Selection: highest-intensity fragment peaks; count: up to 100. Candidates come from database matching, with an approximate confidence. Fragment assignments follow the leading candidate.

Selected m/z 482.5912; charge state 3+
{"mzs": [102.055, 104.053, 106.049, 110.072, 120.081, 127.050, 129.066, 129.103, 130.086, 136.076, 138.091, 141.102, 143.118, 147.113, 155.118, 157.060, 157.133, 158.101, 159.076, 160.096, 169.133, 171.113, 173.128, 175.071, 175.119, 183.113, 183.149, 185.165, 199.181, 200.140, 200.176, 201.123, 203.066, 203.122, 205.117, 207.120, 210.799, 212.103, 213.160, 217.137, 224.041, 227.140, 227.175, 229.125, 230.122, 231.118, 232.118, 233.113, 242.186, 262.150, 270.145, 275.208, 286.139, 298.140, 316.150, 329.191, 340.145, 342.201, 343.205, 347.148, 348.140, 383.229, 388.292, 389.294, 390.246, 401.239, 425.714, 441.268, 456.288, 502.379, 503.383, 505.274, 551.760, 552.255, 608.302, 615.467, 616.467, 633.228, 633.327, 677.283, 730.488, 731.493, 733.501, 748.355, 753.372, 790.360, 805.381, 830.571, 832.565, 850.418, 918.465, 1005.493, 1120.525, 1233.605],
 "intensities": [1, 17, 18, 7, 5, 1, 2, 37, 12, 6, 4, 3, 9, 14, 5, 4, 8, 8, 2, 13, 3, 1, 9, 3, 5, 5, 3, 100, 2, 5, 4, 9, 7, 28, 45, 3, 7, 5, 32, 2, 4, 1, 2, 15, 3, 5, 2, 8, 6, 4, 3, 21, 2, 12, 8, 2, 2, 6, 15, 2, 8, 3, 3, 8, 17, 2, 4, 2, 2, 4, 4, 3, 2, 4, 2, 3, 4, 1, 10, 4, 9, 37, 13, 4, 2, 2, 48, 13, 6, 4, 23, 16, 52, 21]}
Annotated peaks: y1 (147.113), y3 (390.246), y4 (505.274), y5 (633.327), y6 (748.355), y7 (805.381), y8 (918.465), y9 (1005.493), y10 (1120.525), y11 (1233.605), b2 (213.160), b4 (441.268), y1-H2O (129.103), y1-NH3 (130.086), y10-H2O++ (551.760), y10-NH3++ (552.255), y11-H2O++ (608.302), a2 (185.165), internal-LGD (286.139), internal-IN[+0.9840]S-H2O (298.140), internal-IN[+0.9840]S (316.150)
ID: LVIN[+0.9840]SLGDQDSRK [firm, 99%]
PTMs: deamidation on N4
Elemental formula: C60H104N18O23
Calculated monoisotopic mass: 1444.7522 Da
Share of listed intensity explained: 46%
Bonds covered: 10 of 12
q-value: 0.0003
Neutral mass: 1444.752 Da

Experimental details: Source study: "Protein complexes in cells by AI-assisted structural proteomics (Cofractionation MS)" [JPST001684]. This one is from Bacillus subtilis subsp. subtilis str. 168. Recorded for this sample: strain: 168. The proteins had been digested by trypsin. MS/MS acquired on Q Exactive.